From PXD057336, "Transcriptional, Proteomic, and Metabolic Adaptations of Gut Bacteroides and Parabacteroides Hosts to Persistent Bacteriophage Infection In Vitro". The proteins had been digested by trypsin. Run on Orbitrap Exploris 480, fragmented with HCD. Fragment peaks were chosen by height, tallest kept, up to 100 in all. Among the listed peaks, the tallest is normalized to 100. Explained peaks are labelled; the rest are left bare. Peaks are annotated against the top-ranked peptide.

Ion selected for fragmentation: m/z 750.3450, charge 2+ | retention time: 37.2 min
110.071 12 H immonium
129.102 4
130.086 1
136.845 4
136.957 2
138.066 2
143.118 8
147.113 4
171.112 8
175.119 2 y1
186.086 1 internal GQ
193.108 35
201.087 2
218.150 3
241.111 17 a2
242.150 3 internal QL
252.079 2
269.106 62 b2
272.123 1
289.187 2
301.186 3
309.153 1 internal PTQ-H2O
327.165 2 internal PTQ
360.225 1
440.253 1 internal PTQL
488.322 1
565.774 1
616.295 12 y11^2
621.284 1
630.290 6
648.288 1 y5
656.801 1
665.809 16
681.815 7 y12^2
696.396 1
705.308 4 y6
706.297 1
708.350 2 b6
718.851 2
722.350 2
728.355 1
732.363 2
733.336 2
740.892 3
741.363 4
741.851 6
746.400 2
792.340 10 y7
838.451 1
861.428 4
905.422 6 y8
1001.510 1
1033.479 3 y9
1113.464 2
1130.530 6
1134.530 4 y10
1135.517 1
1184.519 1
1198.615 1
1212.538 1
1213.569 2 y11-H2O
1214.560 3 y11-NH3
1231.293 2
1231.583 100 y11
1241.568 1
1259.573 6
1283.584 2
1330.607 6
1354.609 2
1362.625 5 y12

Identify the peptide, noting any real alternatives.
HMPTQLSGGQC[+57.0215]QR (0.99)
Probably mixed in: EAALLYHSQGKPGK, charge 2, m/z 749.90; its peaks: y1 147.11, b2 201.09, b3 272.12, y3 301.19, y8 838.45, y9 1001.51, b11 1198.62